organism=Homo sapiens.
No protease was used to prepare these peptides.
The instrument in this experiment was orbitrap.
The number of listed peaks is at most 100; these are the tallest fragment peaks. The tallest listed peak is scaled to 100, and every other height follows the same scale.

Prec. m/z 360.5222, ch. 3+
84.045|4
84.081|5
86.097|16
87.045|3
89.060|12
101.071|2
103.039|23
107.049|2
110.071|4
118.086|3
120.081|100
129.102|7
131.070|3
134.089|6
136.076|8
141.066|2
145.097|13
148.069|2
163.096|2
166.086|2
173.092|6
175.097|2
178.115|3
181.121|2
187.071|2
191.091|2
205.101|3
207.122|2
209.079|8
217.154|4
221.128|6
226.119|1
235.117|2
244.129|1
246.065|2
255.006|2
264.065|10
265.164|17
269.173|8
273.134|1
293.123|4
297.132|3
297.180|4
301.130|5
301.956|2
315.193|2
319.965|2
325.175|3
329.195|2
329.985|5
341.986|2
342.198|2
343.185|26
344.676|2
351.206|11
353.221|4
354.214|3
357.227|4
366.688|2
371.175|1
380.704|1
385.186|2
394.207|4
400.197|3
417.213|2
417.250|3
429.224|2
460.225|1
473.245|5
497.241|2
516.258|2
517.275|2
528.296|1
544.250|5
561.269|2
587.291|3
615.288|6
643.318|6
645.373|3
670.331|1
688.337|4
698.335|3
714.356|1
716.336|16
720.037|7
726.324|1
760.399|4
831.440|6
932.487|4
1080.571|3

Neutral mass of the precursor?
Multiplying (m/z − 1.00728) by 3 gives a neutral mass of 1078.545 Da.

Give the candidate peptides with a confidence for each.
FTADKYHVV [99%]

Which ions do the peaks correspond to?
Imm-F 120.08; Imm-Y 136.08; a2 221.13; y7 831.44; Imm-K-NH3 84.08; int. DKYH 544.25; y2 217.15; Imm-H 110.07; y6 760.40; y8 932.49; y1 118.09; y3 354.21; int. YHV 400.20; y5 645.37; y4 517.28; int. KYH 429.22; y6++ 380.70; int. KYHV 528.30